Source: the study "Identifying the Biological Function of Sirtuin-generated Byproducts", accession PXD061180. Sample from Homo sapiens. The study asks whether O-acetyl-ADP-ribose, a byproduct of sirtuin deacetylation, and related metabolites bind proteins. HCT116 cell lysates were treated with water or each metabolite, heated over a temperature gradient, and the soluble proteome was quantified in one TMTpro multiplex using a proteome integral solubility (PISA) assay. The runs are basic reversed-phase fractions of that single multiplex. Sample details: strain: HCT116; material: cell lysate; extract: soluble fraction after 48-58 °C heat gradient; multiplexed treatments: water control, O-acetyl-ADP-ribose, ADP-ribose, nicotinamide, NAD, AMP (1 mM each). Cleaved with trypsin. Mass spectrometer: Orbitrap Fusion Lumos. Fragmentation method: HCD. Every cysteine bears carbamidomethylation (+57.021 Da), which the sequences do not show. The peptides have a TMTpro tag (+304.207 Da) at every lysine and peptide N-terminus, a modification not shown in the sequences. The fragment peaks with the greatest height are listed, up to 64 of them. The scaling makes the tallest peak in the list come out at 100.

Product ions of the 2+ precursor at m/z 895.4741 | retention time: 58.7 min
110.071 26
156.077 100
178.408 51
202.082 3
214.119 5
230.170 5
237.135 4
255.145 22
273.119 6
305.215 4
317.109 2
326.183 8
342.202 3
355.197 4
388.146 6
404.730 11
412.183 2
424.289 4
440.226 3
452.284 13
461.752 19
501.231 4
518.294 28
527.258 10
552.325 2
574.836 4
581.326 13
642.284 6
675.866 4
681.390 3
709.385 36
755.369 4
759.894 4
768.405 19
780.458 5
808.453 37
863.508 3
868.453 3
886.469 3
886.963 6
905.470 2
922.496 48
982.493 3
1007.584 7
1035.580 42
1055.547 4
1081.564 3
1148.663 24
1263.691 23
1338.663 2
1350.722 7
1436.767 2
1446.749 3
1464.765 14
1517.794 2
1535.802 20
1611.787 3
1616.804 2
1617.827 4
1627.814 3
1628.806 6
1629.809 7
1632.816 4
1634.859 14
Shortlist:
* FEQVNLLDSNAVH 0.99
Modifications: only the fixed ones; Formula: C73[13C]7H125N19[15N]2O25; Monoisotopic mass: 1788.9331 Da; Precursor mass error: +0.3 ppm; Matched intensity: 74%; Source protein: Methionine adenosyltransferase 2 subunit beta (MAT2B, Q9NZL9); Location: 67-79; Observed mass: 1788.934 Da
Identified fragments: 156.077 y(1); 255.145 y(2); 326.183 y(3); 440.226 y(4); 527.258 y(5); 642.284 y(6); 755.369 y(7); 868.453 y(8); 982.493 y(9); 1081.564 y(10); 1338.663 y(12); 452.284 b(1); 581.326 b(2); 709.385 b(3); 808.453 b(4); 922.496 b(5); 1035.580 b(6); 1148.663 b(7); 1263.691 b(8); 1350.722 b(9); 1464.765 b(10); 1535.802 b(11); 1634.859 b(12); 237.135 y(2)-H2O; 905.470 b(5)-NH3; 1446.749 b(10)-H2O; 1517.794 b(11)-H2O; 424.289 a(1); 681.390 a(3); 780.458 a(4); 1007.584 a(6); 1436.767 a(10); 886.469 precursor-H2O^2; 886.963 precursor-NH3^2; 202.082 int SN; 214.119 int VN; 273.119 int SNA; 317.109 int DSN; 342.202 int LLD; 388.146 int DSNA; 110.071 Imm-H; 305.215 intact tag